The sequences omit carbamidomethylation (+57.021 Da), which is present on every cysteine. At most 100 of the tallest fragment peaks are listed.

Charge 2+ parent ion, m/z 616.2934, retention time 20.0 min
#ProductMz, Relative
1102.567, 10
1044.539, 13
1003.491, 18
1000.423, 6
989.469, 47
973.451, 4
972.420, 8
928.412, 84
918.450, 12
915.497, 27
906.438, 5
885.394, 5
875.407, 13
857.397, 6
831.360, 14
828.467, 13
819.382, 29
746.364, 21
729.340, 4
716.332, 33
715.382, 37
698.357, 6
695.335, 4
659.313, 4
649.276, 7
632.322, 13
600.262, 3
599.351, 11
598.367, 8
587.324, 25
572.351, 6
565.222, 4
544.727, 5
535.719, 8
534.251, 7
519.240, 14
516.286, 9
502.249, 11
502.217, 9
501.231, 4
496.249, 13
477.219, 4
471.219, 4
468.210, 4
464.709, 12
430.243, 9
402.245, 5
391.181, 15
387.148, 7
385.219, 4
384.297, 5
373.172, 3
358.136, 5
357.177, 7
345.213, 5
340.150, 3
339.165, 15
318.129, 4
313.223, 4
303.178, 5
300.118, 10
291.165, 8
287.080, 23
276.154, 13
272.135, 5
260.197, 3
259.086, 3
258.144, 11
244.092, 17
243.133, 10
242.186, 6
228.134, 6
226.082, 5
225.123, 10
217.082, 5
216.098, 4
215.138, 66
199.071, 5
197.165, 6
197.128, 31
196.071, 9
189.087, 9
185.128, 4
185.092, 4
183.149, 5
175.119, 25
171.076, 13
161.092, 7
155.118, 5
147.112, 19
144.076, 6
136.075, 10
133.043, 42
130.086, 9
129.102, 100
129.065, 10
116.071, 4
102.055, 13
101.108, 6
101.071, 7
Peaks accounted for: 147.11 (y1 +K), 276.15 (y2 +E), 391.18 (y3 +D), 519.24 (y4 +Q), 632.32 (y5 +L), 746.36 (y6 +N), 875.41 (y7 +E), 243.13 (b2 +EI), 357.18 (b3 +N), 600.26 (b5 +EN), 129.10 (y1-H2O), 130.09 (y1-NH3), 258.14 (y2-H2O), 373.17 (y3-H2O), 501.23 (y4-H2O), 502.22 (y4-NH3), 729.34 (y6-NH3), 857.40 (y7-H2O), 972.42 (y8-NH3), 225.12 (b2-H2O), 339.17 (b3-H2O), 340.15 (b3-NH3), 468.21 (b4-H2O), 695.34 (b6-H2O), 102.06 (a1), 215.14 (a2), 358.14 (internal NEN), 471.22 (internal INEN), 101.07 (immonium Q), 101.11 (immonium K)
Proposed sequence: EINENLQDEK, 0.99
Modifications: none
Molecular formula: C50H82N14O22
Explained intensity: 34%
Protein: Uncharacterized protein LOC116294391 (LOC116294391, A0A6P8HNA2)
Protein positions: 333-342
Likely also present: KIAVGIDNESGK/2 at m/z 615.84, with 242.19 (b2), 291.17 (y3), 313.22 (b3), 534.25 (y5), 649.28 (y6), 819.38 (y8), 918.45 (y9), 1102.57 (y11)

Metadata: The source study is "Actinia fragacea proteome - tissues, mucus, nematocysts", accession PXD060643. The sample material stems from Actinia fragacea. For digestion, trypsin was used. Instrument: Q Exactive HF.